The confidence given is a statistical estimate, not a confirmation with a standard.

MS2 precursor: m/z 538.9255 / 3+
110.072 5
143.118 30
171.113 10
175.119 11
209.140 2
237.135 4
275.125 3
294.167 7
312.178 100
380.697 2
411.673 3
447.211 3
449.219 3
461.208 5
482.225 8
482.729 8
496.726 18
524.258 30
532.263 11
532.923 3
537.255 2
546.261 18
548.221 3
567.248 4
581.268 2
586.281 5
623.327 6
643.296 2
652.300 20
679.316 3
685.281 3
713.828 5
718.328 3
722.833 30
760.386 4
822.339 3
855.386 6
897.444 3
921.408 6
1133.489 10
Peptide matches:
- AVSGEHHHHVPDHR, firm
Chemical formula: C68H99N27O20 | Theoretical neutral mass: 1613.7560 Da | Error: -0.8 ppm | Intensity explained: 85% | Bonds covered: 10 of 13 | Source protein: Sarcoplasmic reticulum histidine-rich calcium-binding protein (HRC, P23327) | Location: 331-344 | Taxon: Homo sapiens | Stretches of unproven order: A1-V2, G4-E5, P11-D12
Interpreted peaks:
110.072 5 imm(H)
143.118 30 a2
171.113 10 b2
175.119 11 y1
209.140 2 HV-CO internal
237.135 4 HV internal
275.125 3 HH internal
294.167 7 y2-H2O
312.178 100 y2
380.697 2 y6²⁺
411.673 3 none
447.211 3 none
449.219 3 none
461.208 5 none
482.225 8 y12³⁺
482.729 8 none
496.726 18 b9²⁺
524.258 30 y4
532.263 11 none
532.923 3 precursor-H2O³⁺
537.255 2 b10-H2O²⁺
546.261 18 b10²⁺
548.221 3 none
567.248 4 none
581.268 2 b6
586.281 5 y9²⁺
623.327 6 y5
643.296 2 b12-H2O²⁺
652.300 20 b12²⁺
679.316 3 y11²⁺
685.281 3 none
713.828 5 y12-H2O²⁺
718.328 3 b7
722.833 30 y12²⁺
760.386 4 y6
822.339 3 none
855.386 6 b8
897.444 3 y7
921.408 6 none
1133.489 10 none

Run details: Organism: Homo sapiens. Fragmentation was carried out by HCD.